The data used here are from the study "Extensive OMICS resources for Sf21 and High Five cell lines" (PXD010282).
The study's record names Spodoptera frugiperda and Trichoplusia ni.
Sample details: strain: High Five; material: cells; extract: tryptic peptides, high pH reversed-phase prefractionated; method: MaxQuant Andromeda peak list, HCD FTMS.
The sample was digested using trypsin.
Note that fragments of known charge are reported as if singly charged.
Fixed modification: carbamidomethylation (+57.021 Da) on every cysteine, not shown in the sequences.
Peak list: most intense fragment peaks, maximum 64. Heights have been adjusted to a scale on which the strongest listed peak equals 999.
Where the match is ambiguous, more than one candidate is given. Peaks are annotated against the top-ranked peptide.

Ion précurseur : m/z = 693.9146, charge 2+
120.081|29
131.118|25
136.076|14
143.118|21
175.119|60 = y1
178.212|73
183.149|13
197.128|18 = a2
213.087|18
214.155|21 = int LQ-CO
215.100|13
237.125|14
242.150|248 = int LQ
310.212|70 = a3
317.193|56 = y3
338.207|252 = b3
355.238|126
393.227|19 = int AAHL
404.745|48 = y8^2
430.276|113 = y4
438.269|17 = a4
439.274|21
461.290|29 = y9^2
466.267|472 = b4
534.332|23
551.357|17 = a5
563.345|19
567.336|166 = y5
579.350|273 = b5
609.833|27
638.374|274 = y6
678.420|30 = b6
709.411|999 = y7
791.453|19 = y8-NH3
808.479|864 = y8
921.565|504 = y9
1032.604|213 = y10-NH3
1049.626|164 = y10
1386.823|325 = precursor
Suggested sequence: [Gln->pyro-Glu]-QLLQLVAAHLAAR [firm]
PTMs: cyclisation to pyroglutamate on the N-terminus
Molecular formula: C63H107N19O16
Precursor mass error: +0.2 ppm
Explained intensity: 92%
Backbone bonds with an ion: 9 of 12
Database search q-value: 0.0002
From protein: Protein mahjong isoform X1 (LOC113492348, A0A7E5VBG2)
Protein positions: 827-839
Residues whose order the peaks leave open: Q1-L3